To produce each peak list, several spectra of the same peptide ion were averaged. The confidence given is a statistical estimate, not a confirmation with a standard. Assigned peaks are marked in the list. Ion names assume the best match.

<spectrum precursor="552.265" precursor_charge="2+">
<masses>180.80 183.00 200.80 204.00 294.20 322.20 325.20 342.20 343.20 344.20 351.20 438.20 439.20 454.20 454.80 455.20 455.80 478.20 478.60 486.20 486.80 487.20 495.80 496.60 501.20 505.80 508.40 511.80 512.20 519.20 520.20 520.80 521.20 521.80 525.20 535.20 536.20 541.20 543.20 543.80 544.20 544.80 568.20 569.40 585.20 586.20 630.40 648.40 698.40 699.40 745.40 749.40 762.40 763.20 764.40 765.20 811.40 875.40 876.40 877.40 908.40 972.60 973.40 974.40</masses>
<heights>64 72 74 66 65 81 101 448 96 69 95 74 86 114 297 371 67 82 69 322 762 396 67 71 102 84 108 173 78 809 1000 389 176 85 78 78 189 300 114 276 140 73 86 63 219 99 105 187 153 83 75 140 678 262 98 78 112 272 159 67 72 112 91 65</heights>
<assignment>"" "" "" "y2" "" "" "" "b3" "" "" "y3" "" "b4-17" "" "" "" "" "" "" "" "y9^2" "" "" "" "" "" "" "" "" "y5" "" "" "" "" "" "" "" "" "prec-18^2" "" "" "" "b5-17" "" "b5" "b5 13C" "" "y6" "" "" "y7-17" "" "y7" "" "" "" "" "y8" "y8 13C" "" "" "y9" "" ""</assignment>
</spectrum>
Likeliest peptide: MPINEPAM(+15.99)GK
Assignment confidence: 0.99
Other possibilities: none found
Calculated mass: 1102.5151 Da
Share of listed intensity explained: 37%
Organism: Danio rerio

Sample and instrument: Material from Danio rerio was analysed. These are CID spectra. Fragment tolerance: 0.5 m/z.